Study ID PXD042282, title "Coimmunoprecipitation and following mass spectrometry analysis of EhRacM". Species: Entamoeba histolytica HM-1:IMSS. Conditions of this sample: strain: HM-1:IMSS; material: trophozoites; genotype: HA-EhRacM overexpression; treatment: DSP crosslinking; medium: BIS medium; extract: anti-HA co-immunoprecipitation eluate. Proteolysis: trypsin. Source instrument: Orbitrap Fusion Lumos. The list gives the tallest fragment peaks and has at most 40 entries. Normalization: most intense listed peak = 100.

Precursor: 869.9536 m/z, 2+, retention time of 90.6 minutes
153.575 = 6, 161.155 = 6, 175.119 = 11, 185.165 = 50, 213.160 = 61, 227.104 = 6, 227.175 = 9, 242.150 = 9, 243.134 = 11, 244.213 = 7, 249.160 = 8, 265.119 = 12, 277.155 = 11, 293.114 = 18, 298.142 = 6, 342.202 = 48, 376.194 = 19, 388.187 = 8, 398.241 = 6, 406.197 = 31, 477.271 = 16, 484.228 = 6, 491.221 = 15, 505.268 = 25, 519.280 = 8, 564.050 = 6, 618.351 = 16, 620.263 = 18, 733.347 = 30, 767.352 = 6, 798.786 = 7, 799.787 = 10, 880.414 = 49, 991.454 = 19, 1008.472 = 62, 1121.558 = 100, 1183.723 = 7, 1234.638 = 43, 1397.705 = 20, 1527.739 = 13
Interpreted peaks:
mz,ion
175.119,y1+
185.165,a2+
213.160,b2+
227.175,internal-II
242.150,internal-IQ
243.134,internal-LE
249.160,internal-YI-CO
265.119,internal-EY-CO
277.155,internal-YI
293.114,internal-EY
342.202,b3+
376.194,y3+
388.187,internal-LEY-H2O
406.197,internal-LEY
477.271,a4+
491.221,y4+
505.268,b4+
519.280,internal-LEYI
618.351,b5+
620.263,y5+
733.347,y6+
880.414,y7+
991.454,y8-NH3+
1008.472,y8+
1121.558,y9+
1234.638,y10+
1397.705,y11+
Ranked matches:
1. VLEYIIQFIEDNSR, 99%
Chemical formula: C79H123N19O25; Calculated monoisotopic mass: 1737.8938 Da; Explained intensity: 89%; Observed mass: 1737.893 Da